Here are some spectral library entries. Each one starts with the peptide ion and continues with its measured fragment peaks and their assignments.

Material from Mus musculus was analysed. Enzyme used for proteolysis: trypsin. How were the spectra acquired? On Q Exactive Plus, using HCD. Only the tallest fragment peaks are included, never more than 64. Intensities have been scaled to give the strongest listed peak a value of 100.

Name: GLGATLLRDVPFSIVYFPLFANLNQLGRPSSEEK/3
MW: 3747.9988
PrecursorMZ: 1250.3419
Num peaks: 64
258.146 5 y2-H2O
276.155 4 y2
314.150 17 int. PFS-H2O
332.160 11 int. PFS
358.212 8 int. FPL
374.171 6
427.235 7
445.244 5 int. PFSI
544.314 9 int. PFSIV
606.329 5
620.858 4 b12^2+
621.359 4 b12^2+ 13C
655.367 23 b13-H2O^2+
664.372 26 b13^2+
676.313 18 y6
697.913 5
706.918 5
707.398 5
711.908 29 b14-H2O^2+
720.914 15 b14^2+
770.449 18 b15^2+
826.485 4
845.431 8 y15^2+
851.975 5 b16^2+
889.437 20 y8
897.524 8 b9
904.514 12
941.988 6 y17-NH3^2+
950.500 38 y17^2+
996.584 61 b10
1002.518 10 y9
1024.034 16 y18^2+
1105.564 5 y19^2+
1130.583 8 y10
1240.709 8 b12
1244.638 23
1245.010 7
1309.726 11 b13-H2O
1327.740 16 b13
1357.710 10 y12
1412.832 7 a14
1440.818 20 b14
1454.730 5 y13-NH3
1471.750 24 y13
1511.903 7 a15
1515.846 5
1537.362 7 b28^2+
1537.856 18 b28^2+ 13C
1539.889 27 b15
1541.918 7
1542.785 30 y14
1674.947 8
1689.858 20 y15
1702.953 26 b16
1737.936 9
1771.903 5
1802.952 17 y16
1803.919 11
1822.027 14 a17
1850.021 38 b17
1882.974 16 y17-NH3
1899.997 100 y17
2047.079 19 y18
2210.128 14 y19
Estimated confidence: 99%